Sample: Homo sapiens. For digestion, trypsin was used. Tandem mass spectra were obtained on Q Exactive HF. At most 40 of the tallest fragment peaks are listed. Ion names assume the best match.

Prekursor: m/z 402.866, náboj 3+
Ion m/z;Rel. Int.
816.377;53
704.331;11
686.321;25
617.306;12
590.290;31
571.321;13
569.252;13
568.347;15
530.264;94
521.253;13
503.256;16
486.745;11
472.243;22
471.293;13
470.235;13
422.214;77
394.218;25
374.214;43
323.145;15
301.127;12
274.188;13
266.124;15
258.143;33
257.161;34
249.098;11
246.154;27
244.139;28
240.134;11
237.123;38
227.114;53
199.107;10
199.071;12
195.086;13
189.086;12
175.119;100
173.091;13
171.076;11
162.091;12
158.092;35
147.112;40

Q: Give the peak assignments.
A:
* 158.092 = y1-NH3
* 175.119 = y1
* 244.139 = SR internal
* 246.154 = y2
* 374.214 = y3
* 470.235 = SRPE internal
* 486.745 = y8(2+)
* 503.256 = y4
* 521.253 = y9-H2O(2+)
* 530.264 = y9(2+)
* 590.290 = y5
* 617.306 = b5
* 686.321 = b6-H2O
* 704.331 = b6
* 816.377 = y7

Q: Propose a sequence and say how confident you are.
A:
- FSRPESEQAR (high)

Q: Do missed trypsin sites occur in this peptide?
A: Missed cleavages: none.

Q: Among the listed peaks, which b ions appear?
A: b5 and b6.